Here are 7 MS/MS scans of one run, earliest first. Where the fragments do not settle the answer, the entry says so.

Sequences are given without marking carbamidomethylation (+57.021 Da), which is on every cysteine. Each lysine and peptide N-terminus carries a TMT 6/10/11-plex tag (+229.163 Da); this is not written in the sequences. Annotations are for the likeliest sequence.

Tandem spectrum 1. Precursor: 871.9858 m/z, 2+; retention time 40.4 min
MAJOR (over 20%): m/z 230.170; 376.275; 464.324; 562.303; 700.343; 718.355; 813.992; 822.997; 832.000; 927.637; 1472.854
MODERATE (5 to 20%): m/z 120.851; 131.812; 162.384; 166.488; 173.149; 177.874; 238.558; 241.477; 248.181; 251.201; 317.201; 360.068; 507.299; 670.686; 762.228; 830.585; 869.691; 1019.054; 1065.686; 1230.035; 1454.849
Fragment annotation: y1+ at 376.28 | y3+ at 830.59 | y4+ at 927.64 | b1+ at 317.20 | b4+ at 562.30 | b6-H3PO4+ at 718.36 | precursor-H3PO4++ at 823.00 | whole tag at 230.17
Leading candidate: SSSASS(ph)PPKK (fairly confident)
From protein: Methyl-CpG-binding protein 2 (MECP2, P51608)
Species: Homo sapiens
Precursor neutral mass: 1741.957 Da
Order not shown by the fragments: S2-A4, S5-S6, P8-K9

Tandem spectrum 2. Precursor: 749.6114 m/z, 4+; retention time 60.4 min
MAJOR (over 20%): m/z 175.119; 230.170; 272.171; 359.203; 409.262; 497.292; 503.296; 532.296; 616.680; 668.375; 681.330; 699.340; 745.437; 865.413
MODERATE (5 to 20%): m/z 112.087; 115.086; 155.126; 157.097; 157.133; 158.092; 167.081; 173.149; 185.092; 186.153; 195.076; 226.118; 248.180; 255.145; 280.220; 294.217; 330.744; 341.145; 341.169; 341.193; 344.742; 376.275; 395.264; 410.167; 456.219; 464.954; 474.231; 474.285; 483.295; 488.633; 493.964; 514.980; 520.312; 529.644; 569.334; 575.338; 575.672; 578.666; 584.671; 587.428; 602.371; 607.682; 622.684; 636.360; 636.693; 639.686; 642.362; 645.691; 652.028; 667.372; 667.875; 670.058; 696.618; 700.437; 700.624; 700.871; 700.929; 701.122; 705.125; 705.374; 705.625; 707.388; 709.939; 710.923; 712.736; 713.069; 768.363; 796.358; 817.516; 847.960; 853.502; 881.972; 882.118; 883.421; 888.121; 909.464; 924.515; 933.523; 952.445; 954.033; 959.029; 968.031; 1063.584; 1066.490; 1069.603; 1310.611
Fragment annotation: y1+ at 175.12 | y2+ at 272.17 | y3+ at 359.20 | y4+ at 474.23 | y6+ at 699.34 | b1+ at 587.43 | b1++ at 294.22 | b2++ at 344.74 | b3+ at 817.52 | b3++ at 409.26 | b5+ at 1063.58 | b5++ at 532.30 | b6++ at 710.92 | b6+++ at 474.29 | y1-NH3+ at 158.09 | y2-NH3+ at 255.15 | y3-H2O+ at 341.19 | y4-H2O+ at 456.22 | y6-H2O+ at 681.33 | y6-H2O++ at 341.17 | y7-H3PO4+ at 768.36 | y8-H3PO4+ at 865.41 | y9-H3PO4+ at 952.45 | y10-H3PO4+ at 1066.49 | y12-H3PO4+ at 1310.61 | b7-H3PO4++ at 745.44 | b10-H3PO4++ at 924.52 | b11-H3PO4++ at 968.03 | int SP-CO at 157.10 | int SP-H2O at 167.08 | int SP at 185.09 | int PQ at 226.12 | int PQD at 341.15 | immonium R-NH3 at 112.09 | whole tag at 230.17
Leading candidate: KTEMDKS(ph)PFNSPS(ph)PQDSPR (fairly confident); or KTEMDKS(ph)PFNSPSPQDS(ph)PR (doubtful)
From protein: Nuclear factor 1 C-type (NFIC, P08651)
Species: Homo sapiens
Precursor neutral mass: 2994.416 Da
Order not shown by the fragments: M4-D5, S7-S13, P14-Q15

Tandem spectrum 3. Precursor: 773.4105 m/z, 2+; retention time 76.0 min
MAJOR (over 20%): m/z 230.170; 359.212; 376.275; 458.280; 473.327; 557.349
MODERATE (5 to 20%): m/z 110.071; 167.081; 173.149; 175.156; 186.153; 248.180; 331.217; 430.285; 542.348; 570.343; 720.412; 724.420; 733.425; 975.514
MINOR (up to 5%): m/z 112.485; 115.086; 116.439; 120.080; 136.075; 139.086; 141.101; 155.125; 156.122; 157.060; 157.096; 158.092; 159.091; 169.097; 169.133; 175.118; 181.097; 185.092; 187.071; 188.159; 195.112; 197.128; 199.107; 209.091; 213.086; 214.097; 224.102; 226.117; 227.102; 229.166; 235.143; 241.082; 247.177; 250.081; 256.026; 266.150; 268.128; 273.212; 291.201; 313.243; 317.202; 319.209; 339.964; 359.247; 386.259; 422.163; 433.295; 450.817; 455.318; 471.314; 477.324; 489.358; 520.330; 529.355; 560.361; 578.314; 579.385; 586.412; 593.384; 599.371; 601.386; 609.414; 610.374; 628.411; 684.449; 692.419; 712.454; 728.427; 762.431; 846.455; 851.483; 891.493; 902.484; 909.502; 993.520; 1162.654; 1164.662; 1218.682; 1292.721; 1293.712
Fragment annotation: y1+ at 376.28 | y2+ at 473.33 | b1+ at 359.21 | b2+ at 458.28 | b3+ at 557.35 | b4+ at 720.41 | y1-NH3+ at 359.25 | y2-H2O+ at 455.32 | y3-H3PO4+ at 542.35 | y4-H3PO4+ at 728.43 | y5-H3PO4+ at 891.49 | b6-H3PO4+ at 975.51 | a1+ at 331.22 | a2+ at 430.29 | a3+ at 529.36 | a4+ at 692.42 | precursor-H3PO4++ at 724.42 | immonium Y at 136.08 | immonium W at 159.09 | whole tag at 230.17
Leading candidate: EVVYWS(ph)PK (confident)
From protein: Phosphatidylcholine:ceramide cholinephosphotransferase 1 (SGMS1, Q86VZ5)
Species: Homo sapiens
Precursor neutral mass: 1544.806 Da
Order not shown by the fragments: W5-S6

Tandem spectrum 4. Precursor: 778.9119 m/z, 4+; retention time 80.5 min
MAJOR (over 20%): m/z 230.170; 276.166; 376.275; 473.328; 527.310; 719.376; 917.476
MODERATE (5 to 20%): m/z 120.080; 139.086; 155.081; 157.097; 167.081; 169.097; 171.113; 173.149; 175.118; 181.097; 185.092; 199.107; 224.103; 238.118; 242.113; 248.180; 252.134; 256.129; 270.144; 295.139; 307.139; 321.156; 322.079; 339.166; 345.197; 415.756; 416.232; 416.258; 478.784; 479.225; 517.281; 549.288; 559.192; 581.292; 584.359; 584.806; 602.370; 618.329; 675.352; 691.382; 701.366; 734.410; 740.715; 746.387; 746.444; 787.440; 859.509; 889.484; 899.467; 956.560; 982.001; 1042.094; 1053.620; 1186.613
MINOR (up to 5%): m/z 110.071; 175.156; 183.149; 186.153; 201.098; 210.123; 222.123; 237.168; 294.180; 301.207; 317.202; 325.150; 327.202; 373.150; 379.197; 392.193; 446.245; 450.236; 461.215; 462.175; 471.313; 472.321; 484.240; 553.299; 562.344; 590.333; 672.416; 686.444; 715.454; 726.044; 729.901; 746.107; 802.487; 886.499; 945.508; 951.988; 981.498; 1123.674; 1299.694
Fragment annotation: y1+ at 376.28 | y2+ at 473.33 | y2++ at 237.17 | y3+ at 602.37 | y4+ at 715.45 | y5+ at 802.49 | y6+ at 859.51 | y7+ at 956.56 | y7++ at 478.78 | y8+ at 1053.62 | y8++ at 527.31 | b1+ at 301.21 | b2+ at 416.23 | b3+ at 517.28 | b4+ at 618.33 | b5+ at 719.38 | b7+ at 917.48 | b10+ at 1186.61 | b11+ at 1299.69 | y3-H2O+ at 584.36 | b5-H2O+ at 701.37 | b7-H2O+ at 899.47 | a4+ at 590.33 | a5+ at 691.38 | a7+ at 889.48 | int PG at 155.08 | int SP-CO at 157.10 | int SP-H2O at 167.08 | int AP at 169.10 | int TP-CO at 171.11 | int TP-H2O at 181.10 | int SP at 185.09 | int TP at 199.11 | int PGS-H2O at 224.10 | int PAS-H2O at 238.12 | int PGS at 242.11 | int PPG at 252.13 | int PAS at 256.13 | int PTA at 270.14 | int PGS(ph) at 322.08 | int SPPG at 339.17 | int PASPP at 450.24 | int PGSLE at 484.24 | int PPGSLE at 581.29 | whole tag at 230.17
Leading candidate: ADTTTPTPTAILAPGS(ph)PASPPGSLEPK (tentative); or ADTTTPTPTAILAPGSPAS(ph)PPGSLEPK (doubtful); or ADTTTPTPT(ph)AILAPGSPASPPGSLEPK (doubtful); or ADTTTPT(ph)PTAILAPGSPASPPGSLEPK (doubtful)
From protein: Bromodomain-containing protein 2 (BRD2, P25440)
Species: Homo sapiens
Precursor neutral mass: 3111.618 Da

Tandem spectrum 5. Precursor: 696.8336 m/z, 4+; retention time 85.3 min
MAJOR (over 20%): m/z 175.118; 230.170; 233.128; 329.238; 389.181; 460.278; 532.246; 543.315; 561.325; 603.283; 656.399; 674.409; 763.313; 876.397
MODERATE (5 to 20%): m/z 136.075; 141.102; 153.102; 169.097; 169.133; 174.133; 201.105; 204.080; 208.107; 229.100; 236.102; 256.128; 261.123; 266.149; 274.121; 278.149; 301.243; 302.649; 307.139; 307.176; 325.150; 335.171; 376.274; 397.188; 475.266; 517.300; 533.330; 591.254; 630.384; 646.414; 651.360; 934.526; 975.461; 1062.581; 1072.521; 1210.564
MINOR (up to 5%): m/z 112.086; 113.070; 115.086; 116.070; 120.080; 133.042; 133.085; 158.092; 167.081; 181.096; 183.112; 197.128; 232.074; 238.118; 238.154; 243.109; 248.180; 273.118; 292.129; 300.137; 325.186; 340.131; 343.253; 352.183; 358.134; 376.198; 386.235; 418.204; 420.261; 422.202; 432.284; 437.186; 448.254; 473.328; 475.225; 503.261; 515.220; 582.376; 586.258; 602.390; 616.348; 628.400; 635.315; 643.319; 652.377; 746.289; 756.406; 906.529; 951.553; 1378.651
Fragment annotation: y1+ at 175.12 | y3+ at 418.20 | y4+ at 475.23 | y4++ at 238.12 | y5+ at 532.25 | y6+ at 603.28 | y7+ at 763.31 | y8+ at 876.40 | y9+ at 975.46 | y10+ at 1072.52 | b1+ at 329.24 | b2+ at 460.28 | b3+ at 561.33 | b4+ at 674.41 | b6+ at 934.53 | b7+ at 1062.58 | y1-NH3+ at 158.09 | y2-NH3+ at 273.12 | y5-NH3+ at 515.22 | y6-NH3+ at 586.26 | y7-NH3+ at 746.29 | b3-H2O+ at 543.32 | b4-H2O+ at 656.40 | a1+ at 301.24 | a2+ at 432.28 | a3+ at 533.33 | a4+ at 646.41 | a6+ at 906.53 | int PA-CO at 141.10 | int PA at 169.10 | int PV-CO at 169.13 | int PV at 197.13 | int PM-CO at 201.11 | int CA-CO at 204.08 | int PM at 229.10 | int CA at 232.07 | int PY-CO at 233.13 | int GGQ at 243.11 | int PAS at 256.13 | int PY at 261.12 | int IC at 274.12 | int YQ at 292.13 | int MPA at 300.14 | int GGQD at 358.13 | int PYQ at 389.18 | int PMPA at 397.19 | immonium R-NH3 at 112.09 | immonium C(cam) at 133.04 | immonium Y at 136.08 | whole tag at 230.17
Leading candidate: VMTIPYQPMPASS(ph)PVICAGGQDR (leaning); or VMTIPYQPMPAS(ph)SPVICAGGQDR (doubtful)
From protein: Poly(rC)-binding protein 1 (PCBP1, Q15365)
Species: Homo sapiens
Precursor neutral mass: 2783.305 Da

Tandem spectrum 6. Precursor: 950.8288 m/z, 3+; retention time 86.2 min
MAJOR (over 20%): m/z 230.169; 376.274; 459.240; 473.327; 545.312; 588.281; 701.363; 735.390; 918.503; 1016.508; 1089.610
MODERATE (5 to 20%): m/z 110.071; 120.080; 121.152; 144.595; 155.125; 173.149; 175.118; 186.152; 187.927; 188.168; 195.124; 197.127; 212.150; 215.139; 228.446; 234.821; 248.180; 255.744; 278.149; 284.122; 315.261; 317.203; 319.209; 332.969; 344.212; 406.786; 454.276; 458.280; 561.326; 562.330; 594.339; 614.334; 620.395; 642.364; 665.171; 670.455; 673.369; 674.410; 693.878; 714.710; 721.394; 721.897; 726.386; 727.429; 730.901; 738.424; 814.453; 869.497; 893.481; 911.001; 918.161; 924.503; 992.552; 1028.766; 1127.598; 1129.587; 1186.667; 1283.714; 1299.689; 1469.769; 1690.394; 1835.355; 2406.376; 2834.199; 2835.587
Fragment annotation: y1+ at 376.27 | y2+ at 473.33 | y3+ at 620.40 | y7+ at 992.55 | y8+ at 1089.61 | y8++ at 545.31 | y9+ at 1186.67 | y10+ at 1283.71 | y10++ at 642.36 | b1+ at 344.21 | b2+ at 459.24 | b3+ at 588.28 | b4+ at 701.36 | b5+ at 814.45 | b7+ at 1016.51 | b8+ at 1129.59 | b10++ at 693.88 | b11-H3PO4+ at 1469.77 | b11-H3PO4++ at 735.39 | a4+ at 673.37 | precursor-H3PO4+++ at 918.16 | int LT-H2O at 197.13 | int LT at 215.14 | immonium F at 120.08 | whole tag at 230.17 | precursor-H3PO4+++ M+1 at 918.50
Leading candidate: NDELLSDLTRT(ph)PPPPSSTFPK (confident)
From protein: Pleckstrin homology-like domain family B member 2 (PHLDB2, Q86SQ0)
Species: Homo sapiens
Precursor neutral mass: 2849.465 Da
Order not shown by the fragments: S6-D7, T9-R10, P15-T18

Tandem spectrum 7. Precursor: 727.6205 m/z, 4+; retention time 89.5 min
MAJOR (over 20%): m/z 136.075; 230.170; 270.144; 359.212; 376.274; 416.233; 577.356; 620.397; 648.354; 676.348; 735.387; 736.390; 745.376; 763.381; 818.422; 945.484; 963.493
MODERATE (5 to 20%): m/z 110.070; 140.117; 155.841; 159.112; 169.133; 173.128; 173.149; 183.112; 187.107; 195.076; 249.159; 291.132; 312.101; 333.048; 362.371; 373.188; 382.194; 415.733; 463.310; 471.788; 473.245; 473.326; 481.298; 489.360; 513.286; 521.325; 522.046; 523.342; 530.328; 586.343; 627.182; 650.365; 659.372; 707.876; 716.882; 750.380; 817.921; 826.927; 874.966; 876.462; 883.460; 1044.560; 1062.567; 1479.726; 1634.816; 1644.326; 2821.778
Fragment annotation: y1+ at 376.27 | y2+ at 523.34 | y3+ at 620.40 | b1+ at 359.21 | b2+ at 416.23 | b3+ at 513.29 | b4+ at 676.35 | b5+ at 763.38 | b6+ at 876.46 | b7+ at 963.49 | b8+ at 1062.57 | y6-H3PO4++ at 471.79 | y7-H3PO4++ at 521.33 | y9-H3PO4++ at 650.37 | y10-H3PO4++ at 707.88 | y11-H3PO4++ at 736.39 | y12-H3PO4+ at 1634.82 | y12-H3PO4++ at 817.92 | b5-H2O+ at 745.38 | b7-H2O+ at 945.48 | b8-H2O+ at 1044.56 | a4+ at 648.35 | a5+ at 735.39 | int SV-CO at 159.11 | int SV at 187.11 | immonium Y at 136.08 | whole tag at 230.17
Leading candidate: EGPYSISVLYGDEEVPRS(ph)PFK (confident)
From protein: Filamin-A (FLNA, P21333)
Species: Homo sapiens
Precursor neutral mass: 2906.453 Da
Order not shown by the fragments: L9-S18

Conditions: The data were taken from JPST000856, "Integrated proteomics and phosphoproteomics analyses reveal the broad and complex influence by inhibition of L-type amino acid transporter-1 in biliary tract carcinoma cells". The material is from Homo sapiens. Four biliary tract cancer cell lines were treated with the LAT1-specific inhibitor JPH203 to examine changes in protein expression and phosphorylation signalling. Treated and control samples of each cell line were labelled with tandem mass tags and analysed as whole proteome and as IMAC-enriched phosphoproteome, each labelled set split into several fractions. Conditions of this sample: strain: HuCCT1; material: biliary tract cancer cells; extract: IMAC phosphopeptide enrichment. Protein digestion was performed with trypsin. MS used: Q Exactive.